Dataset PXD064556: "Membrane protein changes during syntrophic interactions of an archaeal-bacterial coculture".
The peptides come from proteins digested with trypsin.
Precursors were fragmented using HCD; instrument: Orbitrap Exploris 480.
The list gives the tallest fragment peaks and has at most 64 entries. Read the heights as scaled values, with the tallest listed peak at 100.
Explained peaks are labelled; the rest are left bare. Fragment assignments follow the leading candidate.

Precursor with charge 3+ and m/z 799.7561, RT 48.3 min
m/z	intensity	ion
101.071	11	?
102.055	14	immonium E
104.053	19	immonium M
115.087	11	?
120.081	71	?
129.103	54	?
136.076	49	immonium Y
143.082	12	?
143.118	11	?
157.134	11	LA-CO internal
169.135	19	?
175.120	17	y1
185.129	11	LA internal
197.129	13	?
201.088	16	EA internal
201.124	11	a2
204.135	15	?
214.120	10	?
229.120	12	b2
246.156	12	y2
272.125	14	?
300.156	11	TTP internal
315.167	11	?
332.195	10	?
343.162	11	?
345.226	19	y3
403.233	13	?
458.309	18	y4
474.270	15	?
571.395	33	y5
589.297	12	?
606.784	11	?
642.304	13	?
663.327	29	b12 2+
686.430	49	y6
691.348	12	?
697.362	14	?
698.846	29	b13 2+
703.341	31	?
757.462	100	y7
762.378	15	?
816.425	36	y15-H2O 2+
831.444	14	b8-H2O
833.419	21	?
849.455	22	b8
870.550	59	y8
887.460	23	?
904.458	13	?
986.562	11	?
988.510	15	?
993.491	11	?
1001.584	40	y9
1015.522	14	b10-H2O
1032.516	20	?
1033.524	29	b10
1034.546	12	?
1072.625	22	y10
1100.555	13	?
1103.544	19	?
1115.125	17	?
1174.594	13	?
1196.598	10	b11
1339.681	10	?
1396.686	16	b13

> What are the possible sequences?
IDLPHATTPSYEAMLADLLVAR [confident, 99%]
Another precursor seems to contribute: AKSDAAFAAAQVAEAAAAEAGFADTALNDAAQGK [z=4] - y2 204.135, y3 332.195, y4 403.233, y5 474.270, y6 589.297, b7 691.348, y7 703.341, b8 762.378, b9 833.419, y9 887.460, b10 904.458, y10 988.510, b11 1032.516, y11 1103.544